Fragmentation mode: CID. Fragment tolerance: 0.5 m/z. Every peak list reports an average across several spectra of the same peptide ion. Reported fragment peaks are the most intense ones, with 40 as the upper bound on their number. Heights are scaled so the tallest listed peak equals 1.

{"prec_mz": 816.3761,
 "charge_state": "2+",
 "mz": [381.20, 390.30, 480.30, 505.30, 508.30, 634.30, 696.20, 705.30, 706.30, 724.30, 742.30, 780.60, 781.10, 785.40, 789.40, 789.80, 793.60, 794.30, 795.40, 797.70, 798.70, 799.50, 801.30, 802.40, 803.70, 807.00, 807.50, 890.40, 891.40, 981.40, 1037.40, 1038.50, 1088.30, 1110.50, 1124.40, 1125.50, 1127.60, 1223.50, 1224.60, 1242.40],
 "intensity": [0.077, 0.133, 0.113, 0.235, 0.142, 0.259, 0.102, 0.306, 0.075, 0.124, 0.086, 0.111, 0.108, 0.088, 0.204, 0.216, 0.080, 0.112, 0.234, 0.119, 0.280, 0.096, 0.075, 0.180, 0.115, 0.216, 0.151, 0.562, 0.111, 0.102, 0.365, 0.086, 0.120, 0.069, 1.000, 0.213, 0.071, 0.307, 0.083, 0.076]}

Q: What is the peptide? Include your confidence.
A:
1. GFGFVSFANAEDQSR | 0.99

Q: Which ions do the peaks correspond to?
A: y3 at 390.30, y4 at 505.30, y5 at 634.30, y6 at 705.30, y8 at 890.40, y9 at 1037.40, y10 at 1124.40, y11 at 1223.50, b5 at 508.30, b7 at 742.30, b11 at 1127.60, b12 at 1242.40, y7-H2O at 801.30, y7-NH3 at 802.40, b7-H2O at 724.30, b8-H2O at 795.40, b10-NH3 at 981.40, b11-NH3 at 1110.50, a4 at 381.20, a5 at 480.30, a8 at 785.40, p-H2O²⁺ at 807.50, y6 13C at 706.30, y8 13C at 891.40, y9 13C at 1038.50, y10 13C at 1125.50

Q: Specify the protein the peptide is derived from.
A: Single-stranded TG1-3 DNA-binding protein (tcg1, Q9HEQ9), residues 260 to 274.